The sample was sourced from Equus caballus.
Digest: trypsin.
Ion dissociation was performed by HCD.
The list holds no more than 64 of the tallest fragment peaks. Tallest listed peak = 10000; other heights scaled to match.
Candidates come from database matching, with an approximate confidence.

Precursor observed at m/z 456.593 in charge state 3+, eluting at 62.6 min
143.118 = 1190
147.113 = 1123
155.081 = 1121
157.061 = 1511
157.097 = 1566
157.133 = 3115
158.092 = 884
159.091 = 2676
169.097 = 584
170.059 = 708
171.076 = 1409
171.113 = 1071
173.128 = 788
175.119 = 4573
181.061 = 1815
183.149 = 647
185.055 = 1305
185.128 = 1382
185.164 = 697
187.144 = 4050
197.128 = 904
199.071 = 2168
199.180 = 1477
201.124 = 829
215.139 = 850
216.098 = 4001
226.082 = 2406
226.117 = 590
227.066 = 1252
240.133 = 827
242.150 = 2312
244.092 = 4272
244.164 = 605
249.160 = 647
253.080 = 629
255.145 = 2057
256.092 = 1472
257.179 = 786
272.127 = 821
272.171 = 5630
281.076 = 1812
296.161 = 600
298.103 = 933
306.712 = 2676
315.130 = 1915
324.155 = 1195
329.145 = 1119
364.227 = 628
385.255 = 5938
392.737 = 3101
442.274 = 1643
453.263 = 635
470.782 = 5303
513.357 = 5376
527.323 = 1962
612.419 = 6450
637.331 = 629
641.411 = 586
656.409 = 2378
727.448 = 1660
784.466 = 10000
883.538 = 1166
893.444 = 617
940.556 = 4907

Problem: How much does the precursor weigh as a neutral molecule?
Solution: Using (m/z − 1.00728) × 3, the mass is 1366.757 Da.

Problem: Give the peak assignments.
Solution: 175.119 = y_1 +R, 272.171 = y_2 +P, 385.255 = y_3 +L, 257.179 = y_4²⁺ +K, 612.419 = y_5 +V, 306.712 = y_5²⁺, 727.448 = y_6 +D, 364.227 = y_6²⁺, 784.466 = y_7 +G, 392.737 = y_7²⁺, 883.538 = y_8 +V, 442.274 = y_8²⁺, 940.556 = y_9 +G, 470.782 = y_9²⁺, 527.323 = y_10²⁺ +L, 244.092 = b_2 +NE, 315.130 = b_3 +A, 158.092 = y_1-NH3, 255.145 = y_2-NH3, 226.082 = b_2-H2O, 227.066 = b_2-NH3, 298.103 = b_3-NH3, 216.098 = a_2, 143.118 = internal LG-CO, 157.097 = internal GV, 157.133 = internal AL-CO, 171.113 = internal LG, 185.128 = internal AL, 242.150 = internal ALG, 329.145 = internal GVGD

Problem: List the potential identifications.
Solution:
- NEALGVGDVKLPR - high, 99%

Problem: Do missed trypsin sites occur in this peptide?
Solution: Missed sites: 1, after K10.

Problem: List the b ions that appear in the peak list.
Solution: b2 and b3.

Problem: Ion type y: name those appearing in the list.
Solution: y1, y2, y3, y4, y5, y6, y7, y8, y9 and y10.

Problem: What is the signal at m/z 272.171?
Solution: The peak at m/z 272.171 belongs to y_2, i.e. the last 2 residues (PR), charge 1+.